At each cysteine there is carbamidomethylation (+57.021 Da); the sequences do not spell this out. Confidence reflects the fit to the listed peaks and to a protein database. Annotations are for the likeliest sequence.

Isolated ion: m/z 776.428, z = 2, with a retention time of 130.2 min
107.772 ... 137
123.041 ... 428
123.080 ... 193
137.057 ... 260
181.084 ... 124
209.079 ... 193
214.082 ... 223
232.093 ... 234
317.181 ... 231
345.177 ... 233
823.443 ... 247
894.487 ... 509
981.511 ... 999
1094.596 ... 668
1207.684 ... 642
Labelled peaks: 214.082 (b_3-H2O); 232.093 (b_3); 317.181 (a_4); 345.177 (b_4); 823.443 (y_6); 894.487 (y_7); 981.511 (y_8); 1094.596 (y_9); 1207.684 (y_10)
Top hit: SSGIILSALYQFPR
How sure: fairly confident, 90%
Next best: none
Modified residues: none
Formula: C72H114N18O20
Share of listed intensity explained: 75%
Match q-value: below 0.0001
Precursor neutral mass: 1550.841 Da
Order not shown by the fragments: S1-G3, L9-R14

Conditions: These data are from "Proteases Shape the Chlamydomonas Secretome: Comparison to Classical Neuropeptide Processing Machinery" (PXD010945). Sample origin: Chlamydomonas reinhardtii. Experimental condition: material: soluble secretome of mating gametes; extract: SDS-PAGE gel slice, tryptic digest. The protease here was trypsin. Instrument | Orbitrap Fusion.